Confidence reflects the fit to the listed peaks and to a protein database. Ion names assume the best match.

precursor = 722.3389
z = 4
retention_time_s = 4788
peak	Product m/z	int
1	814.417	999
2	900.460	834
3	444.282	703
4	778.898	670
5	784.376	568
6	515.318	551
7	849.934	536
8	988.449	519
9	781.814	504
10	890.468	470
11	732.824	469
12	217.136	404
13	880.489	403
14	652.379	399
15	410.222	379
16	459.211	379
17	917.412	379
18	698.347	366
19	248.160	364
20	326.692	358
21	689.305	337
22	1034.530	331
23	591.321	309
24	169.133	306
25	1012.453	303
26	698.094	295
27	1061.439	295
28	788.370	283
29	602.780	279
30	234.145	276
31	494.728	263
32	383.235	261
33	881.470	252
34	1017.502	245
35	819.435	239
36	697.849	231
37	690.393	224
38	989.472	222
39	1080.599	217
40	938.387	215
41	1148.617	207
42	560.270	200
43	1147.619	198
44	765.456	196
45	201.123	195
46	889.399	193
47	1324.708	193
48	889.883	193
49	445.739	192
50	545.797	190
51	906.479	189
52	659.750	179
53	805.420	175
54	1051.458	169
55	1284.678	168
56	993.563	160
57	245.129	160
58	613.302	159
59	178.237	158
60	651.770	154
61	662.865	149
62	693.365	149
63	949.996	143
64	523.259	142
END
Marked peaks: a2 (217.14) | y2 (234.15) | b2 (245.13) | y6^2 (326.69) | y7^2 (383.24) | y4 (444.28) | y5 (515.32) | internal PFSID (560.27) | b11-H3PO4^2 (602.78) | b11^2 (651.77) | y6 (652.38) | y12^2 (662.87) | parent-H3PO4^4 (697.85) | parent-H3PO4^4 iso1 (698.09) | parent-H3PO4^4 iso2 (698.35) | b13-H3PO4^2 (732.82) | y7 (765.46) | b13^2 (781.81) | b7-H3PO4 (784.38) | y8 (880.49) | b16-H2O^2 (938.39) | y9 (993.56) | b18-H3PO4^2 (1012.45) | b18^2 (1061.44) | y10 (1080.60) | y12 (1324.71)
Leading candidate: LMGQRES(ph)PAHDMEPFSIDLHAPLSK (prob. 0.99)
Modified residues: phosphorylation on S7
Theoretical neutral mass: 2885.3242 Da
Precursor error: +0.8 ppm
Explained intensity: 42%
From protein: Endosomal/lysosomal proton channel TMEM175 (Tmem175, Q9CXY1)
Position in protein: 231-255
Taxon: Mus musculus

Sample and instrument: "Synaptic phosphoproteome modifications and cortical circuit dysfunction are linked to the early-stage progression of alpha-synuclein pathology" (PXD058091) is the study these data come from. The sample analysed here came from Mus musculus. Recorded for this sample: strain: C57; material: sensorimotor cortex homogenate; treatment: alpha-synuclein preformed fibrils; time: 3 months post-injection; extract: phosphopeptide enrichment (PolyMAC). For digestion, trypsin was used. The peptide ions were fragmented by HCD; the mass spectrometer was Orbitrap Fusion Lumos.